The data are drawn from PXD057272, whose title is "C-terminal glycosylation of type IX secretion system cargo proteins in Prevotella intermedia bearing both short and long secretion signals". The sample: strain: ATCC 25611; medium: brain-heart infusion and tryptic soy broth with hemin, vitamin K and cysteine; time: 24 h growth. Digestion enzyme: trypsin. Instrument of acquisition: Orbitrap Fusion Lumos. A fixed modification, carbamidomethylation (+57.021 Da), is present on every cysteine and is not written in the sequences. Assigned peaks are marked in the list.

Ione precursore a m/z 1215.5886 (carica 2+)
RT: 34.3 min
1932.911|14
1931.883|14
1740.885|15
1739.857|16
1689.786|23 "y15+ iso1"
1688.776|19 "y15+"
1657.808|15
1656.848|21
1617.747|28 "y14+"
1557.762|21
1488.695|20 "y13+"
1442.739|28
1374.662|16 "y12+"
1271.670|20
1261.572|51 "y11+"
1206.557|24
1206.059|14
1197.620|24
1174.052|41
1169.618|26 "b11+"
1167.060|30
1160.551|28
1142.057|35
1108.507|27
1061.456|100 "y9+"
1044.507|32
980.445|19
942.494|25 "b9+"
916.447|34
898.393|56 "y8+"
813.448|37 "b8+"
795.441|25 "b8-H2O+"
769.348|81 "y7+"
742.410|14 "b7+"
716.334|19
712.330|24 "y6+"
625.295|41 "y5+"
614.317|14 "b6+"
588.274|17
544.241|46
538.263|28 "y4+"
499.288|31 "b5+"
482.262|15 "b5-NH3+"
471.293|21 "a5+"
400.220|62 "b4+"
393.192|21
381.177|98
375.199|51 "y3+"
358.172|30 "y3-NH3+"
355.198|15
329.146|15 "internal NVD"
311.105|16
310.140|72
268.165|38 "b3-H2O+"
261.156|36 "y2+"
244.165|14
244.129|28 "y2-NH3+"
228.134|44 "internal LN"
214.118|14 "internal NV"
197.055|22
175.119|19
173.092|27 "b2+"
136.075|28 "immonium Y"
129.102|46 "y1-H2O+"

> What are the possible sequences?
1. ATLNVDKAENITVYEGSSYNNK (prob. 0.99)

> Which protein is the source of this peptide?
Uncharacterized protein (CTM46_02940, A0A2D3LIZ0), residues 304 to 325; it is shared, with other genes numbering 12.

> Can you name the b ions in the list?
b2, b4, b5, b6, b7, b8, b9 and b11.

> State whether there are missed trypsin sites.
1 in total, after K7.